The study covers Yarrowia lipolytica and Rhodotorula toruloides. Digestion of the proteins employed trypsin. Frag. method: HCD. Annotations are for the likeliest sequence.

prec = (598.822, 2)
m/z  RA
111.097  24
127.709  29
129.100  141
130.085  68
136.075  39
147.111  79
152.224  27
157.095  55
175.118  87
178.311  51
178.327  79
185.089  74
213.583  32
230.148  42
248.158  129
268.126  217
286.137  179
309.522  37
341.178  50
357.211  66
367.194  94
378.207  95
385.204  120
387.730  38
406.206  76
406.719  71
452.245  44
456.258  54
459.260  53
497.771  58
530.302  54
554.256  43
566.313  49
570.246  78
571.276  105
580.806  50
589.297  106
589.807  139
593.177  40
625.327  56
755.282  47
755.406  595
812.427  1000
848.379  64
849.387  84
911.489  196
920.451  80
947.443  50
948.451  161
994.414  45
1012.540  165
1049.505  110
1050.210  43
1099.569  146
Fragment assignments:
mz,ion
175.12,y1 +R
459.26,y5
530.30,y6 +A
755.41,y9 +PGA
378.21,y9++
812.43,y10 +G
406.72,y10++
911.49,y11 +V
456.26,y11++
1012.54,y12 +T
1099.57,y13 +S
185.09,b2 +PS
286.14,b3 +T
385.20,b4 +V
497.77,y12-H2O++
268.13,b3-H2O
367.19,b4-H2O
157.10,a2
357.21,a4
589.81,precursor-H2O++
Ranking:
- PSTVGPGAAAGGVR, confident, 99%
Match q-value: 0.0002 | Neutral mass: 1195.629 Da | Order not shown by the fragments: P6-A8, A10-V13